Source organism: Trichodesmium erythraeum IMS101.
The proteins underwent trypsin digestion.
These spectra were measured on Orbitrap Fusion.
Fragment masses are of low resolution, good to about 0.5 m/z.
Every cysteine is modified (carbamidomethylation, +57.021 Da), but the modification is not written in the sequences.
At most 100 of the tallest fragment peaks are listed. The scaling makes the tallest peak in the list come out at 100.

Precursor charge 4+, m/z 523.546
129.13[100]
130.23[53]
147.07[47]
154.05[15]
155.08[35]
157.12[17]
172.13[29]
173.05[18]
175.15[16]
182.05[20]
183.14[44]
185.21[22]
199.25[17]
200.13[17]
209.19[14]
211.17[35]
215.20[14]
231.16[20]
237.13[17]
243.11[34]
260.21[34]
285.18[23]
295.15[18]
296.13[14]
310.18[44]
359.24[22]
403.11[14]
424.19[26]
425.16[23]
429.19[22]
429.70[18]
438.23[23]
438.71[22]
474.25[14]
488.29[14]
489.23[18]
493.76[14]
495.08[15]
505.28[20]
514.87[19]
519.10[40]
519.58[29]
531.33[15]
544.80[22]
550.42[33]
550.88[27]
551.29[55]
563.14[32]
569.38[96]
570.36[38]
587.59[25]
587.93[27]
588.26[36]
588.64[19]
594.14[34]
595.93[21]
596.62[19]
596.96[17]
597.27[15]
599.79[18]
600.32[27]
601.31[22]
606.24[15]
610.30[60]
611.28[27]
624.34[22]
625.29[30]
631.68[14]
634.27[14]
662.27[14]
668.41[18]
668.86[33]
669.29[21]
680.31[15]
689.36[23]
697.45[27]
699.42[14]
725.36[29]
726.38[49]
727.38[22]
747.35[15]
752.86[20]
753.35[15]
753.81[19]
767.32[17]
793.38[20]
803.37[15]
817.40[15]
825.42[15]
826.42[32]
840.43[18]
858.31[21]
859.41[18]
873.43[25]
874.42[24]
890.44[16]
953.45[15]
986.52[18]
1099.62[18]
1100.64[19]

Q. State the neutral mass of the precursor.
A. Using (m/z − 1.00728) × 4, the mass is 2090.155 Da.

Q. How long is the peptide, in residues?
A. Peptide length = 18 residues.

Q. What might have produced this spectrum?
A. QALEADKHVLCEKPLVLK, probability 99%

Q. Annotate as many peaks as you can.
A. y1-H2O at 129.13 | y1 at 147.07 | a2 at 172.13 | b2-H2O at 182.05 | y2 at 260.21 | a3 or y5 2+ at 285.18 | b3-H2O at 295.15 | y3 at 359.24 | b4-H2O at 424.19 | prec-H2O 4+ at 519.10 | y9 2+ at 550.42 | y5 at 569.38 | y5 13C at 570.36 | y10 2+ at 599.79 | b6-H2O at 610.30 | b6-H2O 13C at 611.28 | y11 2+ at 668.86 | y6 at 697.45 | y14 2+ at 825.42 | y7 at 826.42 | y8 at 986.52 | y9 at 1099.62

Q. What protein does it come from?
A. Oxidoreductase-like (Tery_4981, Q10V29), residues 84 to 101.